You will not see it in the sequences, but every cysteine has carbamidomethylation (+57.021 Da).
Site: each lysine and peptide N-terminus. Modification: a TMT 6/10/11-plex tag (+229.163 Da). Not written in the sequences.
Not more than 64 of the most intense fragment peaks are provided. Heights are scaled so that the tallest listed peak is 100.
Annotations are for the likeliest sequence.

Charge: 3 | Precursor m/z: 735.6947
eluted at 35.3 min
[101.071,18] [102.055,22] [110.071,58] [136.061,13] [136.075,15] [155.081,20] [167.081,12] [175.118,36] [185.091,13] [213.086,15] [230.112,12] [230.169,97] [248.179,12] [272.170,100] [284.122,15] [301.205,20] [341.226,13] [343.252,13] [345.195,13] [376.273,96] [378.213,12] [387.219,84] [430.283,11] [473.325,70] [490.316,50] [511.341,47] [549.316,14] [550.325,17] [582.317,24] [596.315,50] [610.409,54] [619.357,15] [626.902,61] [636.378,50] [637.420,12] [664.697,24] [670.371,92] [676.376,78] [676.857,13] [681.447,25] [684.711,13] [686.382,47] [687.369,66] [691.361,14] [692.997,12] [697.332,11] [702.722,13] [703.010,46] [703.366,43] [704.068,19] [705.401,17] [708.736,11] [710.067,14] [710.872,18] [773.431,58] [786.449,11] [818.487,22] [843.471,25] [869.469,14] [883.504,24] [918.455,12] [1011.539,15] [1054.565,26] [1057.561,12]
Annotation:
y1 175.118
y2 272.170
b1 343.252
b2 430.283
b6 786.449
b7 843.471
b9 1054.565
b10++ 596.315
y6-H3PO4 636.378
b12-H3PO4++ 687.369
b16-H3PO4++ 918.455
imm. H 110.071
whole tag 230.169
Matches:
1) LSPTSAGPNHLS[+79.9663]PVVS[+79.9663]PR (99%)
Molecular formula: C87[13C]4H152N25[15N]O33P2
Theoretical neutral mass: 2204.0595 Da
Mass error: +1.3 ppm
Bond coverage: 8 of 17
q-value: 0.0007
Organism: Danio rerio

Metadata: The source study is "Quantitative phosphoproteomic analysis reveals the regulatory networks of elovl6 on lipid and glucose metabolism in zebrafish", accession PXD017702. This one is from Danio rerio. Recorded for this sample: material: liver; extract: IMAC phosphopeptide enrichment; tmt mix: wild type and elovl6 knockout livers. Cleavage enzyme: trypsin. The fragmentation method was HCD, and the measurements were made on Q Exactive Plus.